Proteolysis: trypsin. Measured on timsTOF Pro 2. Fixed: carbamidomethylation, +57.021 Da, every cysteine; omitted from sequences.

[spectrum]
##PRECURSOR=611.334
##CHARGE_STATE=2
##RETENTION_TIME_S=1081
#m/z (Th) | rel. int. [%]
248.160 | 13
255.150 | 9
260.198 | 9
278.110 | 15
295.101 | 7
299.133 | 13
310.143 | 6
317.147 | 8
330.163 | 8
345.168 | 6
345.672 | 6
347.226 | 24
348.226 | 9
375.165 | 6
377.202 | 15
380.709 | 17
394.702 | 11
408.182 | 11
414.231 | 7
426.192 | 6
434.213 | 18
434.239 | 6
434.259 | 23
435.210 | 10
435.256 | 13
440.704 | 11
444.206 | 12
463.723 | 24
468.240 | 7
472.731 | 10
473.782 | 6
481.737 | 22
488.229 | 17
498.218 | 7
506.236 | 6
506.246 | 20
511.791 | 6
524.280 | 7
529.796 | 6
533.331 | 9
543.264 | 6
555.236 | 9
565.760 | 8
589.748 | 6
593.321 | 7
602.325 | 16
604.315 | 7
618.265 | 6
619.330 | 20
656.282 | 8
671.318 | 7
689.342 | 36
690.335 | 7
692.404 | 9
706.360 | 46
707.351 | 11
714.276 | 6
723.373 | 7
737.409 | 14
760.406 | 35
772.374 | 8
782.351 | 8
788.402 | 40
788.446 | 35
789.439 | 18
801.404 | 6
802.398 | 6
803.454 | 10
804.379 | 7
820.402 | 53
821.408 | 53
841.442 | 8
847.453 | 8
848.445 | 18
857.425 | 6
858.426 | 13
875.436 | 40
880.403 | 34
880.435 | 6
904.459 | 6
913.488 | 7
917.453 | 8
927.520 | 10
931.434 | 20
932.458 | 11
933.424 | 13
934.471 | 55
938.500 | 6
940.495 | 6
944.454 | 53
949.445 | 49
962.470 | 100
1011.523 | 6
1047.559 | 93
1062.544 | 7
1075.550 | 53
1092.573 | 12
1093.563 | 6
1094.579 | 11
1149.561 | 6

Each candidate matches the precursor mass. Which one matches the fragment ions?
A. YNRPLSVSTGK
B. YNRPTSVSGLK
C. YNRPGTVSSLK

YNRPGTVSSLK (C).

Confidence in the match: firm, 99%
Assignments: 260.198 = y2+; 278.110 = b2+; 345.168 = b6++; 347.226 = y3+; 394.702 = b7++; 434.213 = b3+; 434.259 = y4+; 472.731 = b9-H2O++; 481.737 = b9++; 529.796 = y10++; 533.331 = y5+; 602.325 = precursor-H2O++; 671.318 = b6-H2O+; 689.342 = b6+; 760.406 = a7+; 788.402 = b7+; 788.446 = y8+; 857.425 = b8-H2O+; 858.426 = b8-NH3+; 875.436 = b8+; 927.520 = y9-NH3+; 934.471 = a9+; 944.454 = b9-H2O+; 962.470 = b9+; 1047.559 = a10+; 1075.550 = b10+